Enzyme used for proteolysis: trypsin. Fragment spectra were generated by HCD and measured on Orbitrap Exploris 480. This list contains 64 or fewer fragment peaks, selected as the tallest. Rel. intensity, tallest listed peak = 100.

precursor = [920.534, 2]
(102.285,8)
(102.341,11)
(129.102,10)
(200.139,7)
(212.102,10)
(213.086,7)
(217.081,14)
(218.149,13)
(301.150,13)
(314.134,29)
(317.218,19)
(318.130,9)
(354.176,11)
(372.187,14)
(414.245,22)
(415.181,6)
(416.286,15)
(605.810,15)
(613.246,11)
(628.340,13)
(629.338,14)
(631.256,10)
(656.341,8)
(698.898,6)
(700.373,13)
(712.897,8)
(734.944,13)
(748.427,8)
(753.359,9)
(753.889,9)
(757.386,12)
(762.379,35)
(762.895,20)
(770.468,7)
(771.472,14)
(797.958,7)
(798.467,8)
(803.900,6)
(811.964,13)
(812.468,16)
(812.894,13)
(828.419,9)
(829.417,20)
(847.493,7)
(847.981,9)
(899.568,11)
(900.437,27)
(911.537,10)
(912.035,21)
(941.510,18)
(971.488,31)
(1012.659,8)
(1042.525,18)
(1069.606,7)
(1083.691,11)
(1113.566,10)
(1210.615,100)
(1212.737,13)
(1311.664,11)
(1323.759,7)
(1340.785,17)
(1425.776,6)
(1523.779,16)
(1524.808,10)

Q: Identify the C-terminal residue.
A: K = lysine.

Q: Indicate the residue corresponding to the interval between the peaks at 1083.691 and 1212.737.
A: With a residue mass of 129.043, glutamate (E) matches the gap of 129.046.

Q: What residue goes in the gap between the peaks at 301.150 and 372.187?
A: The interval measures 71.037 and matches alanine (A), residue mass 71.037.

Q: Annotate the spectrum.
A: y1-H2O = 129.102, y2-H2O = 200.139, b3-H2O = 212.102, y2 = 218.149, b4 = 301.150, y3 = 317.218, b5-H2O = 354.176, b5 = 372.187, y4 = 416.286, b7 = 628.340, b15(2+) = 712.897, y14(2+) = 734.944, b8 = 757.386, y15(2+) = 770.468, y8 = 771.472, b17(2+) = 811.964, b17(2+) 13C = 812.468, b9 = 828.419, b18(2+) = 847.493, y9 = 899.568, parent-H2O(2+) = 911.537, parent-NH3(2+) = 912.035, b10 = 941.510, y10 = 1012.659, b11 = 1069.606, y11 = 1083.691, y12 = 1212.737, y13-NH3 = 1323.759, y13 = 1340.785

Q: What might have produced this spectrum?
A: GTAAAKQEALKNAGIVVAK
Conf.: confident
Another precursor seems to contribute: SETPDTPAAAAEASQPAAR/2 at m/z 920.94, with b2 = 217.081, b3 = 318.130, y4 = 414.245, b4 = 415.181, y6 = 629.338, b6 = 631.256, y7 = 700.373, y8 = 829.417, y10 = 971.488, y11 = 1042.525, y12 = 1113.566, y13 = 1210.615, y14 = 1311.664